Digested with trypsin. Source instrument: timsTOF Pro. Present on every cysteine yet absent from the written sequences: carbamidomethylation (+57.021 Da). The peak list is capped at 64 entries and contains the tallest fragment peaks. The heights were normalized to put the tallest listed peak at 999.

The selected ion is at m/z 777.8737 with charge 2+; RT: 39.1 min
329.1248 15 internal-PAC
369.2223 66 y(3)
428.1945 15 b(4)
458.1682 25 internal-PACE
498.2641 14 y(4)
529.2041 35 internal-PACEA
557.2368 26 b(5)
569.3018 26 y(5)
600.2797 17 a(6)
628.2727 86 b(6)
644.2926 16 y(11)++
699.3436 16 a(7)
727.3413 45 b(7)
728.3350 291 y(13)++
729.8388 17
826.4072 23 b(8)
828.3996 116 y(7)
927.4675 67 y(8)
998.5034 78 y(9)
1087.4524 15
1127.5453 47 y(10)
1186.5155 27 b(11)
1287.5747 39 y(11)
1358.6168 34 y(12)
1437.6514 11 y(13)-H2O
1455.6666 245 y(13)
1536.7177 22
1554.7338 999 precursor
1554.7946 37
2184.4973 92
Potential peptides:
1. VPACEAVVCAEPPR | 99%
Modifications: only the fixed ones; Molecular formula: C65H107N19O21S2; Theoretical neutral mass: 1553.7330 Da; Precursor mass error: -0.1 ppm; Explained intensity: 93%; Backbone bonds with an ion: 11 of 13; From protein: Sushi domain-containing protein (A0A8D0ALH5); Location: 117-130; Order not shown by the fragments: P12-R14